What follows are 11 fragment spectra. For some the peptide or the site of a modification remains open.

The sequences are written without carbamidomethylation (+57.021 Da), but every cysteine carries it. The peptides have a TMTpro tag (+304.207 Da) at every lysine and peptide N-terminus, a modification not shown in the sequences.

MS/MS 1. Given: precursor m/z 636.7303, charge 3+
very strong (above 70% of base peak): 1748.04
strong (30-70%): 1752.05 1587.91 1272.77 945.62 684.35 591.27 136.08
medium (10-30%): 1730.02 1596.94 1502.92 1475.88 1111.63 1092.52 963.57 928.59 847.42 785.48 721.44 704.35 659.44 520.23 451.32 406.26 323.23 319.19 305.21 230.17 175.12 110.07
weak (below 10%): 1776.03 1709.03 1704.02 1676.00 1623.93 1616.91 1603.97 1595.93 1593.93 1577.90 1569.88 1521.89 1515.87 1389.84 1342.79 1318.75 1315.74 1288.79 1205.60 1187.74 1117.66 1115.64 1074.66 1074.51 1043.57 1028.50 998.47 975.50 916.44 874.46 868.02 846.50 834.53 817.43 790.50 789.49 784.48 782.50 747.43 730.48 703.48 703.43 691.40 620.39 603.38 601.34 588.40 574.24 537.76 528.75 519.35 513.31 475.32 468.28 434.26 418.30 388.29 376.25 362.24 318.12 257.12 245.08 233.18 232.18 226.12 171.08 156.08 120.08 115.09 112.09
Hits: {"TLTTLEPQLRK": "99%"}
Mods: only the fixed ones; Protein: Titin (TTN, A0A9F5I8Y1); Protein's organism: Python bivittatus; Measured neutral mass: 1907.169 Da
Explained peaks:
112.09: immonium R-NH3
305.21: whole tag
406.26: b(1)
451.32: y(1)
519.35: b(2)
620.39: b(3)
703.43: b(4)-H2O
703.48: y(3)-NH3
721.44: b(4)
834.53: b(5)
928.59: y(5)-NH3
945.62: y(5)
963.57: b(6)
1074.66: y(6)
1187.74: y(7)
1288.79: y(8)
1389.84: y(9)
1502.92: y(10)

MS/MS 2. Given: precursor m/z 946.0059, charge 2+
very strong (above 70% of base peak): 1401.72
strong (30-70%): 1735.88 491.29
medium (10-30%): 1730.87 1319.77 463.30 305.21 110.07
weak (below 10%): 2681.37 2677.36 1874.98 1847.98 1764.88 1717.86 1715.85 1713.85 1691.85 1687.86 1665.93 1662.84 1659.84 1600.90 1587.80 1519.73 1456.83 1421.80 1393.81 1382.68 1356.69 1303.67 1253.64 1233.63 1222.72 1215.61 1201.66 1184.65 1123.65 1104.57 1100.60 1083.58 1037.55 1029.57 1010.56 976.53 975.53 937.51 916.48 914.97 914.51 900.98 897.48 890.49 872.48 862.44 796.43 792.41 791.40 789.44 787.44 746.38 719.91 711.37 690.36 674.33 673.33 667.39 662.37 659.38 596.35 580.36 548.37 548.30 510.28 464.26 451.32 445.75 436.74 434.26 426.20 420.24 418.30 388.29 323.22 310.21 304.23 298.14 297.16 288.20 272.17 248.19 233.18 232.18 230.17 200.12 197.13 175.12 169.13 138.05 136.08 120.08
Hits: {"WPAQELATPEAFAR": "99%"}
Mods: only the fixed ones; Protein: NAD-dependent protein deacylase sirtuin-5, mitochondrial (SIRT5, A0A9F5JCG8); Protein's organism: Python bivittatus; Measured neutral mass: 1889.997 Da
Explained peaks:
120.08: immonium F
175.12: y(1)
297.16: internal PAQ
298.14: internal PEA
305.21: whole tag
426.20: internal PAQE
463.30: a(1)
464.26: y(4)
491.29: b(1)
659.38: b(3)
673.33: y(6)-NH3
690.36: y(6)
787.44: b(4)
791.40: y(7)
862.44: y(8)
916.48: b(5)
975.53: y(9)
1029.57: b(6)
1083.58: b(7)-NH3
1100.60: b(7)
1104.57: y(10)
1201.66: b(8)
1215.61: y(11)-NH3
1303.67: y(12)

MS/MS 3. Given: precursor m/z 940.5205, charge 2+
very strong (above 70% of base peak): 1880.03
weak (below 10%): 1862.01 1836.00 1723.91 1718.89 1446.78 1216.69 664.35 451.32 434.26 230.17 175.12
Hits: {"ETEGLTSLLNELTR": "60%", "another sequence or form": "40%"}
Measured neutral mass: 1879.026 Da
Explained peaks:
175.12: y(1)
434.26: b(1)
664.35: b(3)
1216.69: y(11)
1446.78: y(13)
1880.03: parent

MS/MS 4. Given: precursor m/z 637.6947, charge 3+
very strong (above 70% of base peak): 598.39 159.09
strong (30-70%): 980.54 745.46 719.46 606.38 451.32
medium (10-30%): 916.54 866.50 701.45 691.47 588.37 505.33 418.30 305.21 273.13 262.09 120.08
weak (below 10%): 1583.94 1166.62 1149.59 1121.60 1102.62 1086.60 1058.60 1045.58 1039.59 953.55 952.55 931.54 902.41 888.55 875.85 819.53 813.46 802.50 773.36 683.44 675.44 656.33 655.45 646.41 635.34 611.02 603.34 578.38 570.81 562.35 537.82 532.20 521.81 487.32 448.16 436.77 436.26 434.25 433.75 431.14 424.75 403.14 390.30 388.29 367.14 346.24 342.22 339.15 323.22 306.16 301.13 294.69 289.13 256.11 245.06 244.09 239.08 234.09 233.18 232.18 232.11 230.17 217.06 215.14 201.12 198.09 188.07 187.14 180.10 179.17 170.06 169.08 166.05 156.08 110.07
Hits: {"LSTIM(+15.99)NWFFK": "99%"}
Mods: oxidation on M5; Measured neutral mass: 1910.062 Da
Explained peaks:
120.08: immonium F
159.09: immonium W
187.14: internal TI-CO
215.14: internal TI
234.09: internal M(+15.99)N-CO
262.09: internal M(+15.99)N
273.13: internal NW-CO
301.13: internal NW
305.21: whole tag
390.30: a(1)
418.30: b(1)
448.16: internal M(+15.99)NW
451.32: y(1)
487.32: b(2)-H2O
505.33: b(2)
578.38: a(3)
588.37: b(3)-H2O
598.39: y(2)
606.38: b(3)
691.47: a(4)
701.45: b(4)-H2O
719.46: b(4)
745.46: y(3)
802.50: b(5)-CH4SO
866.50: b(5)
916.54: b(6)-CH4SO
931.54: y(4)
952.55: a(6)
980.54: b(6)
1045.58: y(5)
1102.62: b(7)-CH4SO
1149.59: b(7)-NH3
1166.62: b(7)

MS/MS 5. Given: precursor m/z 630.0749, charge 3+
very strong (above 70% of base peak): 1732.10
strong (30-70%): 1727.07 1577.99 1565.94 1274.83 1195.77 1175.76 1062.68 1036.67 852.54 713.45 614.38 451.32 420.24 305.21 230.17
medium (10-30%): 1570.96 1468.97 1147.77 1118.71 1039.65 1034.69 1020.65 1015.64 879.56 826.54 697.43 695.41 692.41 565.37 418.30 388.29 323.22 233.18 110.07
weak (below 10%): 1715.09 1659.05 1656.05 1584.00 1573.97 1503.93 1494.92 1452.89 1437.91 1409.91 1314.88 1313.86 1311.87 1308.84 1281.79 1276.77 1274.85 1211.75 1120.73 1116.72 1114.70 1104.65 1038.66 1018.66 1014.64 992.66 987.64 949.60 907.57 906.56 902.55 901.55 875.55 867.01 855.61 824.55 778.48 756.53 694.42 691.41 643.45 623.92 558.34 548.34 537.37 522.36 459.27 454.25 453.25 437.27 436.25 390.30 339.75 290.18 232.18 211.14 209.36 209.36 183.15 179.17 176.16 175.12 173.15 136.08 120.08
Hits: {"DKPLIVYK": "99%"}
Mods: only the fixed ones; Protein: Scinderin (SCIN, A0A9F2R1B7); Protein's organism: Python bivittatus; Measured neutral mass: 1887.203 Da
Explained peaks:
136.08: immonium Y
305.21: whole tag
420.24: b(1)
451.32: y(1)
614.38: y(2)
643.45: internal KPL
713.45: y(3)
756.53: internal KPLI
824.55: a(2)
826.54: y(4)
852.54: b(2)
949.60: b(3)
1034.69: a(4)
1036.67: y(6)
1062.68: b(4)
1147.77: a(5)
1175.76: b(5)
1274.83: b(6)
1468.97: y(7)

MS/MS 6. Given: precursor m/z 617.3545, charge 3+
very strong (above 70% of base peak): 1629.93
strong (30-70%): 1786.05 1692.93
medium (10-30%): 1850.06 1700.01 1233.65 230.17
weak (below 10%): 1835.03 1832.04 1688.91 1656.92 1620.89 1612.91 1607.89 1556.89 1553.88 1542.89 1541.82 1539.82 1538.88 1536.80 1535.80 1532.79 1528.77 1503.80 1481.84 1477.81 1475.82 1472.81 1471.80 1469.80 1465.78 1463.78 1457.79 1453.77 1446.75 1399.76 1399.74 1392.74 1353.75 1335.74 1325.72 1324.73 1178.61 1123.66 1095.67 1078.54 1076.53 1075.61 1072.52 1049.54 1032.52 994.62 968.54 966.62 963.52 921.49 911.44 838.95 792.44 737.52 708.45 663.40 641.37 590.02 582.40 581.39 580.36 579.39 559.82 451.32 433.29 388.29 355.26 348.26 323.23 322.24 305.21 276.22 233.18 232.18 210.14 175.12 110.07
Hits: {"KQEEM(+15.99)EK": "80%", "KQEEEM(+15.99)K": "10%"}
The evidence is split between these peptides.
Measured neutral mass: 1849.042 Da
Explained peaks for the first candidate:
305.21: whole tag
433.29: b(2)++
451.32: y(1)
580.36: y(2)
663.40: y(3)-CH4SO
737.52: b(1)
792.44: y(4)-CH4SO
921.49: y(5)-CH4SO
966.62: a(3)
994.62: b(3)
1049.54: y(6)-CH4SO
1095.67: a(4)
1123.66: b(4)
1335.74: b(6)-CH4SO
1399.74: b(6)
1850.06: parent

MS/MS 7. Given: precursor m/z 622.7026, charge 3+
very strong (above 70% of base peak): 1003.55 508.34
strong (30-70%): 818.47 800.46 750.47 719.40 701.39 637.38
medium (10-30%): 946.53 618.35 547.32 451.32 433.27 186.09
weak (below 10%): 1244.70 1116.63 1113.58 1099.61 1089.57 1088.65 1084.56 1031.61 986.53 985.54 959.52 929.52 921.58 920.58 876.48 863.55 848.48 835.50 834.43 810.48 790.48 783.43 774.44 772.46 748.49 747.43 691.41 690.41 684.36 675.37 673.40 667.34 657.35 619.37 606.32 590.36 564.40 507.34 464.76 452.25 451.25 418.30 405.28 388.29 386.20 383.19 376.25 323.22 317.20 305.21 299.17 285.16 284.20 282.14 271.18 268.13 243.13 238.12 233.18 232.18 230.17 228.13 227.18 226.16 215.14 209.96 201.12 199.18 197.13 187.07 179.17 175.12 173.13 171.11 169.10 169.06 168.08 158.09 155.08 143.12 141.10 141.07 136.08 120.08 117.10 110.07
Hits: {"QNATVQGLIEGK": "99%"}
Mods: only the fixed ones; Protein: Titin (TTN, A0A9F5I8Y1); Protein's organism: Python bivittatus; Measured neutral mass: 1865.086 Da
Explained peaks:
143.12: internal GL-CO
158.09: internal NA-CO
169.06: internal EG-H2O
171.11: internal GL
173.13: internal TV-CO
186.09: internal NA
187.07: internal EG
199.18: internal LI-CO
201.12: internal TV
215.14: internal IE-CO
226.16: y(1)++
227.18: internal LI
228.13: internal VQ
243.13: internal IE
284.20: internal GLI
285.16: internal VQG
299.17: internal QGL
305.21: whole tag
386.20: internal NATV
405.28: a(1)
433.27: b(1)
451.32: y(1)
508.34: y(2)
547.32: b(2)
590.36: a(3)
618.35: b(3)
619.37: y(3)-H2O
637.38: y(3)
691.41: a(4)
701.39: b(4)-H2O
719.40: b(4)
750.47: y(4)
790.48: a(5)
800.46: b(5)-H2O
818.47: b(5)
863.55: y(5)
920.58: y(6)
946.53: b(6)
985.54: b(7)-H2O
986.53: b(7)-NH3
1003.55: b(7)
1031.61: y(7)-NH3
1099.61: b(8)-NH3
1116.63: b(8)

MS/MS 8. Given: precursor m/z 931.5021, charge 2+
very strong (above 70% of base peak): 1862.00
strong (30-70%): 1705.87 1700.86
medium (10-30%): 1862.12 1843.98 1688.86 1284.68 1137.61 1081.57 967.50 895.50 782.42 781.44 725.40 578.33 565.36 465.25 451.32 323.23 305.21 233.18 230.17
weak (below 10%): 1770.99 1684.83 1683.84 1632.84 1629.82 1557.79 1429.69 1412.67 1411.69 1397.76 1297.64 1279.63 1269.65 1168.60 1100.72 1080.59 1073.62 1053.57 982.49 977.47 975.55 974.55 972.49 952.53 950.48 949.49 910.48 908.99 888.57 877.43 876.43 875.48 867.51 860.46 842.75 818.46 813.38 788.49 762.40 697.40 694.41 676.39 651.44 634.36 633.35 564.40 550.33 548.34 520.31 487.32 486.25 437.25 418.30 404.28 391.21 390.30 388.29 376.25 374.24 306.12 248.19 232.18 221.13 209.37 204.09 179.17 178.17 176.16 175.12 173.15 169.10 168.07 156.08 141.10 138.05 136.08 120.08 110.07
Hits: {"CLFGLGESENK": "99%"}
Mods: only the fixed ones; Protein: Kelch-like protein 41 (KLHL41, A0A9F2N2A7); Protein's organism: Python bivittatus; Measured neutral mass: 1860.990 Da
Explained peaks:
120.08: immonium F
305.21: whole tag
437.25: a(1)
451.32: y(1)
465.25: b(1)
548.34: y(2)-NH3
550.33: a(2)
565.36: y(2)
578.33: b(2)
676.39: y(3)-H2O
694.41: y(3)
697.40: a(3)
725.40: b(3)
781.44: y(4)
782.42: b(4)
867.51: a(5)
895.50: b(5)
910.48: y(5)
949.49: y(6)-H2O
950.48: y(6)-NH3
952.53: b(6)
967.50: y(6)
1053.57: a(7)
1080.59: y(7)
1081.57: b(7)
1137.61: y(8)
1168.60: b(8)
1269.65: a(9)
1279.63: b(9)-H2O
1284.68: y(9)
1297.64: b(9)
1397.76: y(10)
1411.69: b(10)
1862.00: parent

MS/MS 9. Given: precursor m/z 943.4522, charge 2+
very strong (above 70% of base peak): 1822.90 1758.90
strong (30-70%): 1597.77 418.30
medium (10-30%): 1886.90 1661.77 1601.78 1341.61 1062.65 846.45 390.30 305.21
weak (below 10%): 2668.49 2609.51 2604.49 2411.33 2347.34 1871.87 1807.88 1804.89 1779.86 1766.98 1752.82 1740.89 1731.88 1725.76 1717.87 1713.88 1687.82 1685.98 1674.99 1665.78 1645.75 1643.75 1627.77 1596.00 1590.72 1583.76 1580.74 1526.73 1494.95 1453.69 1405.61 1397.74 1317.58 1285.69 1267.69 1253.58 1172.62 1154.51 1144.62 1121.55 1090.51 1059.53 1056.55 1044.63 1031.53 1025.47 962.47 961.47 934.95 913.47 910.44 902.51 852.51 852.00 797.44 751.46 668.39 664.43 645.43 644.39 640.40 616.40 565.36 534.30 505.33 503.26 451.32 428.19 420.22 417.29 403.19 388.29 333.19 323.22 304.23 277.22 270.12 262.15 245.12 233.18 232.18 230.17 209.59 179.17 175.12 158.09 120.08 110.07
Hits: {"ISYEDFLM(+15.99)M(+15.99)SASR": "99%"}
Mods: oxidation on M8 and oxidation on M9; Protein: Peflin (PEF1, A0A9F2MVH5); Protein's organism: Python bivittatus; Measured neutral mass: 1884.890 Da
Explained peaks:
120.08: immonium F
158.09: y(1)-NH3
175.12: y(1)
245.12: y(2)-NH3
262.15: y(2)
305.21: whole tag
333.19: y(3)
390.30: a(1)
403.19: y(4)-NH3
418.30: b(1)
420.22: y(4)
503.26: y(5)-CH4SO
505.33: b(2)
640.40: a(3)
668.39: b(3)
797.44: b(4)
910.44: y(8)-CH4SO
1025.47: y(9)-CH4SO
1031.53: a(6)
1059.53: b(6)
1144.62: a(7)
1154.51: y(10)-CH4SO
1172.62: b(7)
1317.58: y(11)-CH4SO

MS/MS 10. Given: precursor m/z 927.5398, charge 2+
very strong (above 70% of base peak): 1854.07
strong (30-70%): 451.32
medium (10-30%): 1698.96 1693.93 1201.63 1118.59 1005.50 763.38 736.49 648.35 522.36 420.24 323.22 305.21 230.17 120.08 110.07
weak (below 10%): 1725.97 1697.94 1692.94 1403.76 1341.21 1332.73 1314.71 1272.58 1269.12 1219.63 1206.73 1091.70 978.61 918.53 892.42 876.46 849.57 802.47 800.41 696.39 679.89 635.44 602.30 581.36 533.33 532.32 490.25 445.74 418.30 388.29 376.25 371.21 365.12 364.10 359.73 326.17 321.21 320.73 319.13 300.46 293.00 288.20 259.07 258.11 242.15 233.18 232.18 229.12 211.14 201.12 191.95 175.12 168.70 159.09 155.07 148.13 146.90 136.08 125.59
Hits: {"DIDDLEITLAK": "50%", "DIDDLELTLAK": "50%"}
Leucine and isoleucine cannot be told apart here.
Measured neutral mass: 1853.065 Da
Explained peaks for the first candidate:
201.12: internal ID-CO
229.12: internal ID
305.21: whole tag
420.24: b(1)
451.32: y(1)
522.36: y(2)
533.33: b(2)
635.44: y(3)
648.35: b(3)
736.49: y(4)
763.38: b(4)
849.57: y(5)
876.46: b(5)
918.53: parent-H2O++
978.61: y(6)
1005.50: b(6)
1091.70: y(7)
1118.59: b(7)
1201.63: b(8)-H2O
1206.73: y(8)
1219.63: b(8)
1314.71: b(9)-H2O
1332.73: b(9)
1403.76: b(10)
1854.07: parent

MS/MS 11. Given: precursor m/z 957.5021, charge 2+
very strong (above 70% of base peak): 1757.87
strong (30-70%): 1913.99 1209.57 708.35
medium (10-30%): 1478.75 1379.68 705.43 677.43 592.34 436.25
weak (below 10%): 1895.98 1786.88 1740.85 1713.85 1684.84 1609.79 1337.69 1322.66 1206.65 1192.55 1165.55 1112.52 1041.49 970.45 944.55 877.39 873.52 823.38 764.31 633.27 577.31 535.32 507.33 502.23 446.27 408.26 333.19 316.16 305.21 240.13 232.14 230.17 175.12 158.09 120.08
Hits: {"MVGIPAAFDMMLTGR": "99%"}
Mods: only the fixed ones; Protein: Trifunctional enzyme subunit alpha, mitochondrial (HADHA, A0A9F2NGY9); Protein's organism: Python bivittatus; Measured neutral mass: 1912.990 Da
Explained peaks:
120.08: immonium F
158.09: y(1)-NH3
175.12: y(1)
232.14: y(2)
240.13: internal PAA
305.21: whole tag
316.16: y(3)-NH3
333.19: y(3)
408.26: a(1)
436.25: b(1)
446.27: y(4)
502.23: internal PAAFD
507.33: a(2)
535.32: b(2)
577.31: y(5)
592.34: b(3)
633.27: internal PAAFDM
677.43: a(4)
705.43: b(4)
708.35: y(6)
823.38: y(7)
873.52: b(6)
944.55: b(7)
970.45: y(8)
1041.49: y(9)
1112.52: y(10)
1192.55: y(11)-NH3
1206.65: b(9)
1209.57: y(11)
1322.66: y(12)
1337.69: b(10)
1379.68: y(13)
1478.75: y(14)
1913.99: parent

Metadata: Taxonomy: Python bivittatus. Digested with trypsin. Spectra were acquired on Q Exactive HF-X. Fragment peaks have been charge-reduced to 1+ wherever their charge could be determined.